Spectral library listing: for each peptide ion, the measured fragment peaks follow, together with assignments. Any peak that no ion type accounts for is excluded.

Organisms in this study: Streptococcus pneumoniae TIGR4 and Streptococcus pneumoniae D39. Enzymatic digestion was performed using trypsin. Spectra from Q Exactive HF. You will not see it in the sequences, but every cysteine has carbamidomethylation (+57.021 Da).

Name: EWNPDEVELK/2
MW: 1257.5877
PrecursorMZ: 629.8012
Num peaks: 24
87.056 23 imm(N)
102.056 17 a1
129.103 22 y1-H2O
147.113 36 y1
159.092 19 imm(W)
213.088 20 PD internal
245.077 11 DE internal
260.197 50 y2
288.135 82 a2
298.118 88 b2-H2O
316.130 23 b2
342.128 59 PDE internal
358.163 13 EVE internal
371.228 42 y3-H2O
389.237 30 y3
412.163 12 b3-H2O
415.221 31 y7^2+
441.198 31 PDEV internal
456.172 16 NPDE internal
488.307 27 y4
570.237 45 PDEVE internal
732.370 28 y6
829.428 100 y7
943.473 26 y8
Chance of being right: 99%

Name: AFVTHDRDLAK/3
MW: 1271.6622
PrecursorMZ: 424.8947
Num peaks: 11
110.073 9 imm(H)
120.081 100 imm(F)
129.102 20 y1-H2O
130.087 20 y1-NH3
147.113 23 y1
191.117 37 a2
218.148 8 y2
427.720 8 y7^2+
478.250 18 y8^2+
717.390 8 y6
809.398 8 b7-H2O
Chance of being right: 99%